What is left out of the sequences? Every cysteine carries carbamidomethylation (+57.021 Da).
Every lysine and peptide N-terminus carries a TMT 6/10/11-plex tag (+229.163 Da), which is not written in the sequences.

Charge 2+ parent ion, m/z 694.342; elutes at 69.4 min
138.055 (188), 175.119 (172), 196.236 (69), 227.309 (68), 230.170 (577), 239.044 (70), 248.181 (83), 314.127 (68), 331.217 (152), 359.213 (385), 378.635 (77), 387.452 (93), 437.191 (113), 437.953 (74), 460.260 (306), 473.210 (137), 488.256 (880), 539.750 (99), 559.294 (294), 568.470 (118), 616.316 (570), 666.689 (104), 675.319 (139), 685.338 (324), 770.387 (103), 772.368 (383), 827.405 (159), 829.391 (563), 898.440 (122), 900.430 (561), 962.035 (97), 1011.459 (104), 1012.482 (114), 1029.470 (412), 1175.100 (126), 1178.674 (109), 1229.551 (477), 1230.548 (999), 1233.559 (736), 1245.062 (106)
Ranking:
#1 EEAGPGGAGGGGSR | 0.99
Formula: C52[13C]4H91N18[15N]O22; Calculated mass: 1386.6691 Da; Protein: Splicing factor, suppressor of white-apricot homolog (SFSWAP, Q12872); Position in protein: 19-32; Measured neutral mass: 1386.669 Da
Fragment annotation:
m/z 488.256: b(2)
m/z 230.170: whole tag
m/z 616.316: b(4)
m/z 829.391: y(11)
m/z 900.430: y(12)
m/z 1029.470: y(13)
m/z 359.213: b(1)
m/z 772.368: y(10)
m/z 685.338: prec-H2O^2
m/z 460.260: a(2)
m/z 559.294: b(3)
m/z 175.119: y(1)
m/z 827.405: b(7)
m/z 331.217: a(1)
m/z 675.319: y(9)
m/z 473.210: y(6)-NH3
m/z 898.440: b(8)
m/z 1012.482: b(10)
m/z 1011.459: y(13)-H2O
m/z 770.387: b(6)

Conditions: The sample originates from Homo sapiens. Conditions of this sample: material: lung tissue; clinical group: never-smoker lung adenocarcinoma without EGFR or ALK alteration; extract: tryptic peptides, high-pH reversed-phase fraction, global proteome; fraction: 20. Proteolysis was carried out with trypsin. Spectra were acquired by HCD fragmentation; the instrument was Q Exactive.